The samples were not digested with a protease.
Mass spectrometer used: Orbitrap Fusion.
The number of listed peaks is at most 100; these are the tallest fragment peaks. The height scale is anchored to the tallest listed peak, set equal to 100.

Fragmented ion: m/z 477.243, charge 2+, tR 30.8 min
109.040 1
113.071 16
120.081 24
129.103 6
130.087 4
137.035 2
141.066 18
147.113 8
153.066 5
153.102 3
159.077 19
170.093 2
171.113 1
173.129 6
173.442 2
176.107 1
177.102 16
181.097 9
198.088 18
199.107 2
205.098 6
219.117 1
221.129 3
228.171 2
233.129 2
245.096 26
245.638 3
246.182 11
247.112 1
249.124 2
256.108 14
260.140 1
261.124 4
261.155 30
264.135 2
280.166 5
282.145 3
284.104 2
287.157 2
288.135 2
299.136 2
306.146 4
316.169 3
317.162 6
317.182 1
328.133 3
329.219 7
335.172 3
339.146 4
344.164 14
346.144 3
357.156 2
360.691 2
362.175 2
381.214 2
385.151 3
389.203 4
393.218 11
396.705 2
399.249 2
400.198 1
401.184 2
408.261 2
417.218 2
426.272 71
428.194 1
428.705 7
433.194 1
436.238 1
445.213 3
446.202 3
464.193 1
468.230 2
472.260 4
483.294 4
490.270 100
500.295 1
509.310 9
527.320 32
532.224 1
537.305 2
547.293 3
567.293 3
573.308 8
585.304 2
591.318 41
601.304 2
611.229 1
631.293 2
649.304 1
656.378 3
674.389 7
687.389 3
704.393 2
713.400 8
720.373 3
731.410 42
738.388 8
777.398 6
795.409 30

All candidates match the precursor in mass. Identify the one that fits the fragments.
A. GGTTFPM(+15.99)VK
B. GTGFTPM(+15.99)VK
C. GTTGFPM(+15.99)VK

Result: B, GTGFTPM(+15.99)VK. The b and y ion matches total 6 for A, 9 for B and 7 for C.

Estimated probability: 99%
Assignments: 120.081 (immonium F), 129.103 (y1-H2O), 130.087 (y1-NH3), 141.066 (b2-H2O), 147.113 (y1), 159.077 (b2), 171.113 (internal-TP-CO), 177.102 (internal-GF-CO), 181.097 (internal-TP-H2O), 198.088 (b3-H2O), 199.107 (internal-TP), 205.098 (internal-GF), 219.117 (internal-M(+15.99)V-CO), 221.129 (internal-FT-CO), 228.171 (y2-H2O), 245.096 (internal-PM(+15.99)), 245.638 (y4++), 246.182 (y2), 247.112 (internal-M(+15.99)V), 249.124 (internal-FT), 287.157 (y5-H2O++), 288.135 (internal-TGF-H2O), 306.146 (internal-TGF), 328.133 (internal-TPM(+15.99)-H2O), 329.219 (y3-CH4SO), 344.164 (internal-PM(+15.99)V), 346.144 (internal-TPM(+15.99)), 360.691 (y6-H2O++), 389.203 (y7-H2O++), 393.218 (y3), 426.272 (y4-CH4SO), 445.213 (internal-TPM(+15.99)V), 446.202 (b5-H2O), 472.260 (y4-H2O), 490.270 (y4), 527.320 (y5-CH4SO), 573.308 (y5-H2O), 591.318 (y5), 674.389 (y6-CH4SO), 720.373 (y6-H2O), 731.410 (y7-CH4SO), 738.388 (y6), 777.398 (y7-H2O), 795.409 (y7)